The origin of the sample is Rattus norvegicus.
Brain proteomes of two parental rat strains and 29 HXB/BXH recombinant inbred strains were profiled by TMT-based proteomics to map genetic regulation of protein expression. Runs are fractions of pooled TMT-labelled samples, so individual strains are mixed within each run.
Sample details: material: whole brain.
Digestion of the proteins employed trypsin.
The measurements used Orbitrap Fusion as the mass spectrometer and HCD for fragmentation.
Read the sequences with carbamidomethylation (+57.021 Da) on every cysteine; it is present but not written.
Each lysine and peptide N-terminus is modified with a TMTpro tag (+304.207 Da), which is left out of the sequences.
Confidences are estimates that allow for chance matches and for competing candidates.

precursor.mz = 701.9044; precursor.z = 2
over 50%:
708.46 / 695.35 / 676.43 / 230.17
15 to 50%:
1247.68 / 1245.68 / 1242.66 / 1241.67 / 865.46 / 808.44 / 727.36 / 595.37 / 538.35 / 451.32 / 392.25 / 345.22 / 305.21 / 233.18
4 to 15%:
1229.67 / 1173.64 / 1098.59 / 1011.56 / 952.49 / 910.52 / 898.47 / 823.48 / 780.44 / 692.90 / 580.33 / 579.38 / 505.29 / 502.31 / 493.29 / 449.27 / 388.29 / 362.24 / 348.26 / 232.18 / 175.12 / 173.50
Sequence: STSDIGSK
Confidence: 0.99
Could also be: none
Modifications: only the fixed ones
Calculated monoisotopic mass: 1401.7961 Da
Precursor mass error: -1.3 ppm
Intensity explained: 50%
Bonds covered: 7 of 7
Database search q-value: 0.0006
Peaks accounted for: 451.32 is y1, 538.35 is y2, 595.37 is y3, 708.46 is y4, 823.48 is y5, 910.52 is y6, 1011.56 is y7, 392.25 is b1, 493.29 is b2, 580.33 is b3, 695.35 is b4, 808.44 is b5, 865.46 is b6, 952.49 is b7, 780.44 is a5, 692.90 is p-18^2+, 305.21 is cleaved tag